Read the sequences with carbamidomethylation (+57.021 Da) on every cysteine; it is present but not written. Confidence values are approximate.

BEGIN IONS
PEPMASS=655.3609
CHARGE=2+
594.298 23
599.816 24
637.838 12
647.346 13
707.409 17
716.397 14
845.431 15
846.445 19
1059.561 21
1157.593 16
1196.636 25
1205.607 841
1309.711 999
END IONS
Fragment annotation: b5+ at 707.409 | y6+ at 716.397 | y7+ at 845.431 | y8+ at 1059.561 | y9+ at 1196.636 | precursor+ at 1309.711
Possible identities:
#1 LHK(+86.04)EIPETTR (40%)
Observed mass: 1308.707 Da

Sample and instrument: The analysed material came from Mus musculus. The sample: material: kidney. Protease for the digest: trypsin. The measurements were made on timsTOF Pro. Fragment m/z values are singly charged equivalents where a charge could be assigned, and as recorded otherwise.